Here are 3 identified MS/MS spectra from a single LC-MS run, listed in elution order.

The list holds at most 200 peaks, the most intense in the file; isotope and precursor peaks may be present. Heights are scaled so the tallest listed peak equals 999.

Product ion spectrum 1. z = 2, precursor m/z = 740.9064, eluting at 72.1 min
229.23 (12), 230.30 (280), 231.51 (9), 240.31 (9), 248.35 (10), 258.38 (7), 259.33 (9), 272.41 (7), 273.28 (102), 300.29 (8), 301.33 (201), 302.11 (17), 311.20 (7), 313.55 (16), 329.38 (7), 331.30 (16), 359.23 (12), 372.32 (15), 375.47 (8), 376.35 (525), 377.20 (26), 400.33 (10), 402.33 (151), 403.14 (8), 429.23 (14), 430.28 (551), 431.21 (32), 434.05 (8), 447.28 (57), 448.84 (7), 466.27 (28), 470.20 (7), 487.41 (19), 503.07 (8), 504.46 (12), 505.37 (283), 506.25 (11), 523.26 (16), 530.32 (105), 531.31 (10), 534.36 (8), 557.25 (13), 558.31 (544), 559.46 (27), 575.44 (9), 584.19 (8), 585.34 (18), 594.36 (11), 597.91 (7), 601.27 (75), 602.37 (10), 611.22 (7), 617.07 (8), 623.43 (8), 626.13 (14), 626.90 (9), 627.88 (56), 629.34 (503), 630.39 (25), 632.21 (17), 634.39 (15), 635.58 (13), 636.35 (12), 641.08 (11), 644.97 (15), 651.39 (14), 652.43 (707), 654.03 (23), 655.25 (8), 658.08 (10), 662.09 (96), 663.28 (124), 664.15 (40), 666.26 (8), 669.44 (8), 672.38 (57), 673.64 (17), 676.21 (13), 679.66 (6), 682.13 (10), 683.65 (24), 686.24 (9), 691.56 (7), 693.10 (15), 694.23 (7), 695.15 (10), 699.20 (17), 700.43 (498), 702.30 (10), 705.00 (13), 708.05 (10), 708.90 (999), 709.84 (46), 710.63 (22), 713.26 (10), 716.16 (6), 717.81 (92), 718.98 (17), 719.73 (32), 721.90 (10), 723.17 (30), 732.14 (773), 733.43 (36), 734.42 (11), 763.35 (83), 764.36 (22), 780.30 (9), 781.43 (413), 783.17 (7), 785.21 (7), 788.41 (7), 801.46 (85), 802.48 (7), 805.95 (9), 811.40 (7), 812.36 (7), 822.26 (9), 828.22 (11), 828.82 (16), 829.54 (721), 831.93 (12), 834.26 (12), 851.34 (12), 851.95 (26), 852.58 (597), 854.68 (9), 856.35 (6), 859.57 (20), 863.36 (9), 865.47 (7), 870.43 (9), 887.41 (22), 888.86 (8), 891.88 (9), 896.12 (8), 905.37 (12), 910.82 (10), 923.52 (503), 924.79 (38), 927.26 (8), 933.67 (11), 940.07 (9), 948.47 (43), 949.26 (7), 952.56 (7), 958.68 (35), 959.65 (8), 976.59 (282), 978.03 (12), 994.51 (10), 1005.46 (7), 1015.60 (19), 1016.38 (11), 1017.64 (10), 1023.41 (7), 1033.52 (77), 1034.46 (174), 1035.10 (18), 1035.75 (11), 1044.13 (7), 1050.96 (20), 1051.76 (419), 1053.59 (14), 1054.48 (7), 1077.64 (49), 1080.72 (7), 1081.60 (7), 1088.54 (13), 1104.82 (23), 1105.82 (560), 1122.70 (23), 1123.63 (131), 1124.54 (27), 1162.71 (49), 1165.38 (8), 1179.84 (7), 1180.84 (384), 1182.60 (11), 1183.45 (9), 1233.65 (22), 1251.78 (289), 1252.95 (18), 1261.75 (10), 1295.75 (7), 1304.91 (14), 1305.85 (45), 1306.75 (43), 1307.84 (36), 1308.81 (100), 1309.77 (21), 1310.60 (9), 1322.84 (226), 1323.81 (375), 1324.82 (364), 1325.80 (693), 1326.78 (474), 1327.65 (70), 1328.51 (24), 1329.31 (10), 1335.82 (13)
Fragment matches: 273.28 [a1+], 301.33 [b1+], 376.35 [y1+], 377.20 [y1+ isotope], 402.33 [a2+], 430.28 [b2+], 431.21 [b2+ isotope], 505.37 [y2+], 506.25 [y2+ isotope], 530.32 [a3+], 558.31 [b3+], 559.46 [b3+ isotope], 629.34 [b4+], 630.39 [b4+ isotope], 652.43 [y3+], 672.38 [a5+], 700.43 [b5+], 732.14 [prec-H2O++], 763.35 [y4-H2O+], 781.43 [y4+], 801.46 [a6+], 829.54 [b6+], 852.58 [y5+], 923.52 [y6+], 948.47 [a7+], 958.68 [b7-H2O+], 959.65 [b7-H2O+ isotope], 976.59 [b7+], 1033.52 [y7-H2O+], 1034.46 [y7-NH3+], 1051.76 [y7+], 1077.64 [a8+], 1105.82 [b8+], 1162.71 [y8-H2O+], 1180.84 [y8+]
Match: [TMT6plex]-AEQAAEFEK[TMT6plex]
Match confidence: 0.99
Cleavages seen: 8 of 8

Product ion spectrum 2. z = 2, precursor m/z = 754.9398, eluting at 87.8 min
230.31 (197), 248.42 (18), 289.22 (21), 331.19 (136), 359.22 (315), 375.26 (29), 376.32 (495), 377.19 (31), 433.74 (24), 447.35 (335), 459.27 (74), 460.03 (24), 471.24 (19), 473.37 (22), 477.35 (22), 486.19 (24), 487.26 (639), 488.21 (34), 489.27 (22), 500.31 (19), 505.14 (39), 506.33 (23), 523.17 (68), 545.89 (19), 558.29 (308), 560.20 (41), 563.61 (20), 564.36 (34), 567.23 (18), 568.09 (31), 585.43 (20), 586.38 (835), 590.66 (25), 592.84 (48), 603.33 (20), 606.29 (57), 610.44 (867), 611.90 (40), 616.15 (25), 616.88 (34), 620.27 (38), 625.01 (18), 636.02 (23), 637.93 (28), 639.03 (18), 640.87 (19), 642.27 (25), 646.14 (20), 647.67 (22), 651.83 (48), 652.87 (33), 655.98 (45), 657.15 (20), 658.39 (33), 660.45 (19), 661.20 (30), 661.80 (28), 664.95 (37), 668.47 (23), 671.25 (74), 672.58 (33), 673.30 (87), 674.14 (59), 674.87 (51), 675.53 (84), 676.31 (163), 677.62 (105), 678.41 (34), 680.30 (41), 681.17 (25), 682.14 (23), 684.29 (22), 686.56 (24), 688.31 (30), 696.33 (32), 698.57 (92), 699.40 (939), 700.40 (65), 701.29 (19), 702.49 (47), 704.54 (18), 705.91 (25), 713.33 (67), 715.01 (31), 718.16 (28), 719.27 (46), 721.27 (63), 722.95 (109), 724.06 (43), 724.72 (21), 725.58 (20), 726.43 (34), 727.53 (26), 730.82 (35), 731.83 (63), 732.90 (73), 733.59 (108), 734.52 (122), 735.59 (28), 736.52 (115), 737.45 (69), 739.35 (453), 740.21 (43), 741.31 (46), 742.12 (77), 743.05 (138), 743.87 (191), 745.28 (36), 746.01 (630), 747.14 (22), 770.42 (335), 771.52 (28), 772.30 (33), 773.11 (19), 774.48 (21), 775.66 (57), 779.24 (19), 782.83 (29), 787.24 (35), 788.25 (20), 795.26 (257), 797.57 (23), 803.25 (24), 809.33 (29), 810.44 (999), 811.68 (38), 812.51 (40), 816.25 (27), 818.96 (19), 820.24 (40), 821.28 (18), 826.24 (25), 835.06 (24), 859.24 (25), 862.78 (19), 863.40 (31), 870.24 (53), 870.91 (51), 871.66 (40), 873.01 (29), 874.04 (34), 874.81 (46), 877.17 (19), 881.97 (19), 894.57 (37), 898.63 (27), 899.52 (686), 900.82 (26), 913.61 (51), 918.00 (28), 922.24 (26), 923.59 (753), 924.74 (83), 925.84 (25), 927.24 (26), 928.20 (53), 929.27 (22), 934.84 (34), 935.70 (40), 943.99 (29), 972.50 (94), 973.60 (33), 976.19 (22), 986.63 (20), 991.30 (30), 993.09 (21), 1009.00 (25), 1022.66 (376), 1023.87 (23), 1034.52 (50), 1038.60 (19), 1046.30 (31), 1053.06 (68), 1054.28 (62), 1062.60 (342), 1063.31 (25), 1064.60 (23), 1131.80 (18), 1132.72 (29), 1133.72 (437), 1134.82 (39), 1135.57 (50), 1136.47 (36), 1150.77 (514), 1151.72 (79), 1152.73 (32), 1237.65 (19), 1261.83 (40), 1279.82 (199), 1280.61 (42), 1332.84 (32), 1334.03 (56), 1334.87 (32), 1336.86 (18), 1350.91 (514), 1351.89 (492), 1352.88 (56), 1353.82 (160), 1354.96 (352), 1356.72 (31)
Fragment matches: 331.19 [a1+], 359.22 [b1+], 376.32 [y1+], 377.19 [y1+ isotope], 447.35 [y2+], 459.27 [a2+], 487.26 [b2+], 488.21 [b2+ isotope], 558.29 [a3+], 586.38 [b3+], 610.44 [y3+], 699.40 [b4+], 700.40 [b4+ isotope], 739.35 [y4+], 740.21 [y4+ isotope], 746.01 [prec-H2O++], 770.42 [b5+], 771.52 [b5+ isotope], 810.44 [y5+], 899.52 [b6+], 923.59 [y6+], 924.74 [y6+ isotope], 1022.66 [y7+], 1062.60 [b7+], 1132.72 [y8-H2O+], 1133.72 [b8+], 1134.82 [b8+ isotope], 1150.77 [y8+], 1151.72 [y8+ isotope]
Match: [TMT6plex]-EQVIAEYAK[TMT6plex]
Match confidence: 0.99
Cleavages seen: 8 of 8

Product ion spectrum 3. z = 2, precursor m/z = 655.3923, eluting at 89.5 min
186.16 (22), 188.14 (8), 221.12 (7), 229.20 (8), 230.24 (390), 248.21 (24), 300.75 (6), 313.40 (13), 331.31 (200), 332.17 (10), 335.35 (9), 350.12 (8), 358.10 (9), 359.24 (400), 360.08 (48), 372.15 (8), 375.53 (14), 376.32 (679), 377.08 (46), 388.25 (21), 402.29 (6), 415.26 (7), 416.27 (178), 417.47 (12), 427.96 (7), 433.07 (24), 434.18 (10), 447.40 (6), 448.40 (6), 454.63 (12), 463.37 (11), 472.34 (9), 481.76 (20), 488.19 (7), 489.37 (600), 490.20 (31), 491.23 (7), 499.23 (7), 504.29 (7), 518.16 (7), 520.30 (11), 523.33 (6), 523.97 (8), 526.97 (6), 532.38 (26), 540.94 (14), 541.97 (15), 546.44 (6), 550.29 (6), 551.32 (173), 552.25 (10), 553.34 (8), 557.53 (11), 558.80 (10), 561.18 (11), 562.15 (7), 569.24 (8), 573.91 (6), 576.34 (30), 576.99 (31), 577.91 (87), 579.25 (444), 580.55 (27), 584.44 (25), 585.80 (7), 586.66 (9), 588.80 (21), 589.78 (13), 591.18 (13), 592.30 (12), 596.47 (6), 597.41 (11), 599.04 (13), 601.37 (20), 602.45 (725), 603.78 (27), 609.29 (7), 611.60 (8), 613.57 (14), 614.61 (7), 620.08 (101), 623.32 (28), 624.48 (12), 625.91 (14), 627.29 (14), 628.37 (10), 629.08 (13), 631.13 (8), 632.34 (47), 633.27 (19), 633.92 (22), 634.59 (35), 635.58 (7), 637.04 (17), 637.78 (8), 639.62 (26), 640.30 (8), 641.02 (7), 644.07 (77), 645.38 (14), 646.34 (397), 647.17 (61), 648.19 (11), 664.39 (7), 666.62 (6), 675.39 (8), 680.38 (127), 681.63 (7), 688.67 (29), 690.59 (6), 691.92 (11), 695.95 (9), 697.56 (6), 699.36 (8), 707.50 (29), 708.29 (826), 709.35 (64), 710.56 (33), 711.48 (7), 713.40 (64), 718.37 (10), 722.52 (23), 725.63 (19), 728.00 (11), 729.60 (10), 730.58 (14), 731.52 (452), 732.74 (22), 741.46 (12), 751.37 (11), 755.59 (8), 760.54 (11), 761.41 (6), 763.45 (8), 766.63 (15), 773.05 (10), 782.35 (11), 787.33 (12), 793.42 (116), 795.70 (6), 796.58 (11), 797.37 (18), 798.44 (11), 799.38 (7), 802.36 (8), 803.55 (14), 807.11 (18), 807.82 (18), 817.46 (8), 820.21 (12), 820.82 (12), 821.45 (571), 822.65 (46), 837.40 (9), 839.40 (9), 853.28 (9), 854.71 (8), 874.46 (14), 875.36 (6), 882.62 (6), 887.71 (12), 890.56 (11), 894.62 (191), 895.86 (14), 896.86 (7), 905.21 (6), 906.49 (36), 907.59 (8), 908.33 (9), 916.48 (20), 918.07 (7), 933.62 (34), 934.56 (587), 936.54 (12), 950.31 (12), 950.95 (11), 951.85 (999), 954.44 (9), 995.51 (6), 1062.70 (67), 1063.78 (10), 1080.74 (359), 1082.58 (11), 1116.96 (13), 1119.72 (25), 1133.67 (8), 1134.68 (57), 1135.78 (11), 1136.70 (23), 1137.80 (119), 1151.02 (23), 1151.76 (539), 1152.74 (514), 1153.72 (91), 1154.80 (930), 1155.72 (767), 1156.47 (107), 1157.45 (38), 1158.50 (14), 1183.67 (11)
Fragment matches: 331.31 [a1+], 359.24 [b1+], 360.08 [b1+ isotope], 376.32 [y1+], 388.25 [a2+], 416.27 [b2+], 489.37 [y2+], 490.20 [y2+ isotope], 551.32 [a3+], 579.25 [b3+], 584.44 [y3-H2O+], 602.45 [y3+], 646.34 [prec-H2O++], 680.38 [a4+], 708.29 [b4+], 709.35 [b4+ isotope], 731.52 [y4+], 793.42 [a5+], 821.45 [b5+], 822.65 [b5+ isotope], 894.62 [y5+], 916.48 [b6-H2O+], 933.62 [y6-H2O+], 934.56 [b6+]
Match: [TMT6plex]-EGYEILK[TMT6plex]
Match confidence: 0.99
Cleavages seen: 6 of 6

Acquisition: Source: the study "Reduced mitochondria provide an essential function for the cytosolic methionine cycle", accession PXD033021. Species: Paratrimastix pyriformis. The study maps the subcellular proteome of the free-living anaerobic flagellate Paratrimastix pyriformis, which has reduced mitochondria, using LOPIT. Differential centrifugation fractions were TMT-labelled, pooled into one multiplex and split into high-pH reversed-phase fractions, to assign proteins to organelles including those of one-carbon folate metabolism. Sample conditions: material: cells; tmt channels: differential centrifugation subcellular fractions (LOPIT). For digestion, trypsin was used. Tandem mass spectra were obtained on Orbitrap Fusion by means of CID fragmentation. Expect fragment mass errors of up to 0.5 m/z.